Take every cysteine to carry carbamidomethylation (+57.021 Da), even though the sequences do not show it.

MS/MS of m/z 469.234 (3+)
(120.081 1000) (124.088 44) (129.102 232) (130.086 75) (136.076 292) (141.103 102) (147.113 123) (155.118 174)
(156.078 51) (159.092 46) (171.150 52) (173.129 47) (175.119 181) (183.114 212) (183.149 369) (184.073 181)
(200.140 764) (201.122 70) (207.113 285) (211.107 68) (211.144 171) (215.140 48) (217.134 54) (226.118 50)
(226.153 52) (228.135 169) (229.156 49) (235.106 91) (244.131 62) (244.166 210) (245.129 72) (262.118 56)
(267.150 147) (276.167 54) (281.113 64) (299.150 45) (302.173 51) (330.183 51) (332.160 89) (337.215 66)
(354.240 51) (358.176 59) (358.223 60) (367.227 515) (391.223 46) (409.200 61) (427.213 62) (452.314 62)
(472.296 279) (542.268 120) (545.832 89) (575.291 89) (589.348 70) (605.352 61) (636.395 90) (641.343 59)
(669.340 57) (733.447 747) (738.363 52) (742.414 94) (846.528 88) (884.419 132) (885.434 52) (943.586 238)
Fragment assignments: 120.081 [imm F] | 175.119 [y1] | 267.150 [a2] | 276.167 [y2] | 542.268 [y4] | 641.343 [y5] | 884.419 [y7]
Sequence: FFNINEVHETR
Confidence: 98%
Close rivals: nothing close
Modifications: none
Share of listed intensity explained: 18%
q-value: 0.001
Observed mass: 1404.680 Da
Residues the ladder does not order: F1-I4, N5-E6, H8-E9
Apparently also in the isolation window: NLSFPLPHRVPK, charge 3, m/z 468.94; its peaks: 147.113 [y1] | 228.135 [b2] | 244.166 [y2] | 636.395 [y5] | 733.447 [y6] | 846.528 [y7] | 943.586 [y8]

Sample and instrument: The sample comes from Sporothrix sp. EVs lyophilized, bead-lysed in 8 M urea, reduced (DTT), alkylated (iodoacetamide), trypsin-digested, stage-tip desalted; nanoLC C18 90-min gradient on Orbitrap Exploris 480, DDA with HCD. The peptides come from proteins digested with trypsin. Measured on Orbitrap Exploris 480 (HCD).